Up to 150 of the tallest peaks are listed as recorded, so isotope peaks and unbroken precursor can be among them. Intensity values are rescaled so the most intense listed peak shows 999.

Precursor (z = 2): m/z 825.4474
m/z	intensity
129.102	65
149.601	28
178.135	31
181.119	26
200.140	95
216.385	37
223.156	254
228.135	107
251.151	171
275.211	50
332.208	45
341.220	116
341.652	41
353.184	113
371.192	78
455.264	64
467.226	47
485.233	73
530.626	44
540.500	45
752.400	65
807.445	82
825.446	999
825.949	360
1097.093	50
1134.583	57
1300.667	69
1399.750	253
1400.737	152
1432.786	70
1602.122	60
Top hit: HIVEDNPKAEELKK [90%]
Modifications: none
Calculated mass: 1648.8784 Da
Mass error: +1.1 ppm
Protein: Transcriptional regulator, Spx/MgsR family (ANACAC_01156, B0MC65)
Location: 30-43
Order not fixed by the main ion series: H1-I2, E4-L12
What each peak is: 275.21 = y2+ +KK, 1300.67 = y11+, 1399.75 = y12+ +V, 251.15 = b2+ +HI, 752.40 = b13++, 129.10 = y1-H2O+, 332.21 = b3-H2O+, 223.16 = a2+, 825.45 = parent++, 200.14 = int KA, 825.95 = parent++ iso1

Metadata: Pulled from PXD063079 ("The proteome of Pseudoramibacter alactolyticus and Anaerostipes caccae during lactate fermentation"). The study covers Anaerostipes caccae and Pseudoramibacter alactolyticus. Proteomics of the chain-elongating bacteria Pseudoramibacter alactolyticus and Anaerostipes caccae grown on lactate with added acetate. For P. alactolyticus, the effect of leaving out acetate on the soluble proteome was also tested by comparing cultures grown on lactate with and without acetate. Conditions of this sample: material: cells; time: mid-exponential phase. The enzyme used for digestion was trypsin. Spectra were acquired by HCD fragmentation; the instrument was Q Exactive.